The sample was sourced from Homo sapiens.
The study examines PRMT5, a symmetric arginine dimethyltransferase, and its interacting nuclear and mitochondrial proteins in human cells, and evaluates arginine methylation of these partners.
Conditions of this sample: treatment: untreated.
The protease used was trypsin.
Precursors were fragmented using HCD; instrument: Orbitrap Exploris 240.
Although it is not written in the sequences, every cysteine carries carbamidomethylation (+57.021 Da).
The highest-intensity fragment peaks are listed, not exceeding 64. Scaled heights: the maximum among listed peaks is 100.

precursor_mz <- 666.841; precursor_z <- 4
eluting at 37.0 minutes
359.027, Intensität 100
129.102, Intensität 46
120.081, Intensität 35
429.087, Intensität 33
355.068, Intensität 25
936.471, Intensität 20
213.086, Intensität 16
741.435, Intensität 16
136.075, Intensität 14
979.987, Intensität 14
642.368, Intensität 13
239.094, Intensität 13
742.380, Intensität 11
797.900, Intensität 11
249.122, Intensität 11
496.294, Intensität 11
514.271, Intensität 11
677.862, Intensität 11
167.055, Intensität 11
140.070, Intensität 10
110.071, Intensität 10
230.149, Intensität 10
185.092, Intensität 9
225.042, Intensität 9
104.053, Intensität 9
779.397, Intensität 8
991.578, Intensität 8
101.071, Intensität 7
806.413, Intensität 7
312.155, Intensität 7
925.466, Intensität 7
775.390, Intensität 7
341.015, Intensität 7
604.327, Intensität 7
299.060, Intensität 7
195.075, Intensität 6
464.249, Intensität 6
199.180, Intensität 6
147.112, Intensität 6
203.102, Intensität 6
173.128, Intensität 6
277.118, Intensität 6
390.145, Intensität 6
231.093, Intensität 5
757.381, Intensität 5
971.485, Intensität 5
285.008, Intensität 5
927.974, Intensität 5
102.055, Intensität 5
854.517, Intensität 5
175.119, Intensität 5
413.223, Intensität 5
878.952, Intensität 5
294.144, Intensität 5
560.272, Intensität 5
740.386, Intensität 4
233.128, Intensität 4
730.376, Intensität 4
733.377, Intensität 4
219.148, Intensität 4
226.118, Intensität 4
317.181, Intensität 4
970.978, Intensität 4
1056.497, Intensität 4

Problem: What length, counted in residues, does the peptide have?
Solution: 22 residues.

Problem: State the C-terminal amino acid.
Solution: The residue is arginine (R).

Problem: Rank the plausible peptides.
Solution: ETVFTKSPYQEFTDHLVKTHTR - near certain

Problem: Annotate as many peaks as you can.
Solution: 101.071 [imm Q], 102.055 [a1], 110.071 [imm H], 120.081 [imm F], 136.075 [imm Y], 175.119 [y1], 185.092 [internal-SP], 203.102 [a2], 213.086 [b2-H2O], 230.149 [internal-TK], 249.122 [internal-FT], 277.118 [internal-EF], 312.155 [b3-H2O], 317.181 [internal-TKS], 413.223 [y3], 464.249 [internal-FTKS], 496.294 [y8++], 514.271 [y4], 560.272 [b5-H2O], 604.327 [y10++], 642.368 [y5], 677.862 [y11++], 733.377 [y12-H2O++], 741.435 [y6], 742.380 [y12++], 775.390 [b7-H2O], 797.900 [y13-NH3++], 806.413 [y13++], 854.517 [y7], 936.471 [y15++], 970.978 [y16-H2O++], 971.485 [y16-H2O++ iso1], 979.987 [y16++], 991.578 [y8]

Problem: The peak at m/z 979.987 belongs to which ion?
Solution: m/z 979.987 is assigned as y16++, that is, the last 16 residues (SPYQEFTDHLVKTHTR), charge 2+.

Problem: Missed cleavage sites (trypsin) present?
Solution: 2 in total, after K6 and K18.